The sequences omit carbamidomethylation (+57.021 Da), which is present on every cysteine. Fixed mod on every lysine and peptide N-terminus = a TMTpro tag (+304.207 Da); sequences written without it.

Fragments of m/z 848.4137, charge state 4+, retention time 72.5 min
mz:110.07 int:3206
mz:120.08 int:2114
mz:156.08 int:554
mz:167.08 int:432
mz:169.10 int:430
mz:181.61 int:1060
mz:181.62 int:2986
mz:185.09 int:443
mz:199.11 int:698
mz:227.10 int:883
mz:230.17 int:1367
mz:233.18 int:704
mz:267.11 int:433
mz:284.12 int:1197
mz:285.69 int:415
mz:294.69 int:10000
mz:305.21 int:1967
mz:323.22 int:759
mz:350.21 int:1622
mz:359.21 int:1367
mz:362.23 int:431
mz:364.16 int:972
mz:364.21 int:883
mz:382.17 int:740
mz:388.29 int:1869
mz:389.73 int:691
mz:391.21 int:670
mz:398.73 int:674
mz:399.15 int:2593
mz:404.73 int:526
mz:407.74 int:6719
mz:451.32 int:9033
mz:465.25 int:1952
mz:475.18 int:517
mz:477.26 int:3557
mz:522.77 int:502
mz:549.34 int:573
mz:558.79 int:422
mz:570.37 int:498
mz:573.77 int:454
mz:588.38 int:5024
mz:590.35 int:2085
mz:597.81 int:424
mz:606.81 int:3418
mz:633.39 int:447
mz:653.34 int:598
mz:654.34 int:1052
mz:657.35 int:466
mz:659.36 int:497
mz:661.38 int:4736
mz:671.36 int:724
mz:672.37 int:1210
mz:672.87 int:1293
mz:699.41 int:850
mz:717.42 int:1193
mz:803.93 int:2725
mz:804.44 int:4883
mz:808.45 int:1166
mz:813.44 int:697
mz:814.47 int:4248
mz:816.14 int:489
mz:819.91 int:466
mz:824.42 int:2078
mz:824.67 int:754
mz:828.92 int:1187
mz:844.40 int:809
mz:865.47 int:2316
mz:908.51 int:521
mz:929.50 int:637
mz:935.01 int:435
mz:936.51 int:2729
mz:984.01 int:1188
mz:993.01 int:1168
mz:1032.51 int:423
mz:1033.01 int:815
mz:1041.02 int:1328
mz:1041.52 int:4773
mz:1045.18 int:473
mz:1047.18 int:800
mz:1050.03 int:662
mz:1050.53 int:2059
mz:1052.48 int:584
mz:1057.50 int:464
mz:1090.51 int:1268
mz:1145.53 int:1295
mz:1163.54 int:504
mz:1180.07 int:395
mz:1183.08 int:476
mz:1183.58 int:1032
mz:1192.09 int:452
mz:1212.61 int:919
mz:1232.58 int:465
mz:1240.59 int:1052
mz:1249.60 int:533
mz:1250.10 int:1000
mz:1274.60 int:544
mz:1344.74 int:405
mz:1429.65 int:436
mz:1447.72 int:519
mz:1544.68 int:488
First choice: GDLAFGAPGPRPPS[Phospho]PFDDPADDPEHK (99%)
PTMs: phosphorylation on S14 | Formula: C136[13C]14H223N34[15N]4O49P | Precursor mass error: +1.2 ppm | Cleavages seen: 15 of 25 | Source protein: Mediator of RNA polymerase II transcription subunit 12 (MED12, Q93074) | Location: 622-647 | Organism: Homo sapiens | Order taken from the database: P8-R11, P12-D18, P19-A20
Fragment annotation: 110.07 -> imm. H, 120.08 -> imm. F, 169.10 -> internal AP, 199.11 -> internal PE-CO, 227.10 -> internal PE, 267.11 -> internal EH, 284.12 -> internal DPA, 294.69 -> y2++, 305.21 -> tag ion, 350.21 -> y3-H2O++, 359.21 -> y3++, 362.23 -> b1, 364.16 -> internal PEH, 398.73 -> y4-H2O++, 399.15 -> internal DDPA, 407.74 -> y4++, 451.32 -> y1, 465.25 -> y5++, 475.18 -> internal PFDD, 477.26 -> b2, 522.77 -> y6++, 570.37 -> y2-H2O, 588.38 -> y2, 590.35 -> b3, 597.81 -> y8-H2O++, 606.81 -> y8++, 633.39 -> a4, 661.38 -> b4, 672.37 -> b11++, 672.87 -> b11++ 13C, 699.41 -> y3-H2O, 717.42 -> y3, 803.93 -> b14-H3PO4++, 804.44 -> b14-H3PO4++ 13C, 808.45 -> b5, 814.47 -> y4, 844.40 -> b14-NH3++, 865.47 -> b6, 908.51 -> a7, 929.50 -> y5, 936.51 -> b7, 1041.02 -> b18-H3PO4++, 1212.61 -> y8

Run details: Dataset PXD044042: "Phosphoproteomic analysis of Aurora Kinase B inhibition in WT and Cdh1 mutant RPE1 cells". Sampled organism(s): Homo sapiens. Experimental condition: strain: RPE1; material: cells; tmt mix: wild type and Cdh1 mutant, barasertib and untreated. Peptides were generated by digestion with trypsin. Peptides were fragmented with HCD and the spectra were recorded on Orbitrap Eclipse.